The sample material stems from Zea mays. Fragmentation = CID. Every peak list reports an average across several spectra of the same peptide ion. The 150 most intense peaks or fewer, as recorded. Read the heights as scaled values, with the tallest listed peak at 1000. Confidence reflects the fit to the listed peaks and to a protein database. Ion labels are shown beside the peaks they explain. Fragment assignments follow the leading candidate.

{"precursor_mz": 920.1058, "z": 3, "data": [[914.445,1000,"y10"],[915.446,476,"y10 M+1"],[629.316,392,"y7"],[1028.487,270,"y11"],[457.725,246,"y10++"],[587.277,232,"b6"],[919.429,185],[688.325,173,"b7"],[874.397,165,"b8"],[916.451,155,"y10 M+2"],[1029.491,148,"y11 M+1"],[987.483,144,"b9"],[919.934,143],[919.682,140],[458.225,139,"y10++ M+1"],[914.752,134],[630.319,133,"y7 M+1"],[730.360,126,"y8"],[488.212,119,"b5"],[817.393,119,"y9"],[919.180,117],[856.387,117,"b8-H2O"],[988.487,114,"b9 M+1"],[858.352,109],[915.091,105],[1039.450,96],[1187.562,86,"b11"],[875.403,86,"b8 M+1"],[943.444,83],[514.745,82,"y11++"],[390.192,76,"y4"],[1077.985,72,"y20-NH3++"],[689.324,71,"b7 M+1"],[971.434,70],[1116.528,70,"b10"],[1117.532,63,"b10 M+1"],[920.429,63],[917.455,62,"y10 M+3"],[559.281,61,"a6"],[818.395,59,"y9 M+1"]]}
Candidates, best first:
* LGDAMVTWIEAWDELNPSTPAAAN[Deamidated]GK (confidence 99%)
Mods: deamidation on N24 | Formula: C122H184N30O41S | Theoretical neutral mass: 2757.2956 Da | Protein match: Probable UDP-arabinopyranose mutase 1 (UPTG, P80607) | Protein positions: 337-362